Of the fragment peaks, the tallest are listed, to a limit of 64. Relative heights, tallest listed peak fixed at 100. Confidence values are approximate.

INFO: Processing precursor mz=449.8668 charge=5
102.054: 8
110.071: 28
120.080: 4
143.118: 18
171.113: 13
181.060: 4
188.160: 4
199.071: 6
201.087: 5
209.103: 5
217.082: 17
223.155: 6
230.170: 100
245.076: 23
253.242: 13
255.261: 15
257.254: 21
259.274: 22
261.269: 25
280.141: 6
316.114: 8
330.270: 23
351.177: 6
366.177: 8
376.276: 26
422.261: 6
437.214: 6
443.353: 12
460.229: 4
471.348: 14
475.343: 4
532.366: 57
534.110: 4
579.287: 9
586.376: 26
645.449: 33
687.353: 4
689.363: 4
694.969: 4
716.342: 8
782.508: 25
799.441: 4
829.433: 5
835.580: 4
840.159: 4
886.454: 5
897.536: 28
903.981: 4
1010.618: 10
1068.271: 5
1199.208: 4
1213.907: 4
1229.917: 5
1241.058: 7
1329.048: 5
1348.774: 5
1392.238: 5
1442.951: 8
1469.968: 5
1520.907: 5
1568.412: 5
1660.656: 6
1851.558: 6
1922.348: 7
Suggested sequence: K[TMT6plex]LDEAVAAAHLDHLGVK[TMT6plex]
P(correct): 0.60
Alternatives: [TMT6plex]-KLDEAVAAAHLDHLGVK[TMT6plex] [0.35]
Source protein: Adenosylhomocysteinase (MGAL_10B091492, A0A8B6DSL8)
Residues: 390-406
Protein's organism: Mytilus galloprovincialis
Ions assigned (first sequence):
102.054: 8 <imm E>
110.071: 28 <imm H>
120.080: 4 <n/a>
143.118: 18 <n/a>
171.113: 13 <n/a>
181.060: 4 <n/a>
188.160: 4 <n/a>
199.071: 6 <n/a>
201.087: 5 <n/a>
209.103: 5 <n/a>
217.082: 17 <n/a>
223.155: 6 <n/a>
230.170: 100 <cleaved tag>
245.076: 23 <n/a>
253.242: 13 <n/a>
255.261: 15 <n/a>
257.254: 21 <n/a>
259.274: 22 <n/a>
261.269: 25 <n/a>
280.141: 6 <internal-AAH>
316.114: 8 <internal-DEA>
330.270: 23 <a1>
351.177: 6 <internal-AAAH>
366.177: 8 <internal-HLD>
376.276: 26 <y1>
422.261: 6 <n/a>
437.214: 6 <internal-AHLD>
443.353: 12 <a2>
460.229: 4 <n/a>
471.348: 14 <b2>
475.343: 4 <y2>
532.366: 57 <y3>
534.110: 4 <n/a>
579.287: 9 <n/a>
586.376: 26 <b3>
645.449: 33 <y4>
687.353: 4 <n/a>
689.363: 4 <n/a>
694.969: 4 <n/a>
716.342: 8 <n/a>
782.508: 25 <y5>
799.441: 4 <n/a>
829.433: 5 <n/a>
835.580: 4 <n/a>
840.159: 4 <n/a>
886.454: 5 <n/a>
897.536: 28 <y6>
903.981: 4 <n/a>
1010.618: 10 <y7>
1068.271: 5 <n/a>
1199.208: 4 <n/a>
1213.907: 4 <n/a>
1229.917: 5 <n/a>
1241.058: 7 <n/a>
1329.048: 5 <n/a>
1348.774: 5 <b11>
1392.238: 5 <n/a>
1442.951: 8 <n/a>
1469.968: 5 <n/a>
1520.907: 5 <n/a>
1568.412: 5 <n/a>
1660.656: 6 <n/a>
1851.558: 6 <n/a>
1922.348: 7 <n/a>

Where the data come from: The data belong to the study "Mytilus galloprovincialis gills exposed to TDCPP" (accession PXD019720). Taxonomy: Mytilus galloprovincialis. Digestion: trypsin. The peptides were measured on LTQ Orbitrap Elite.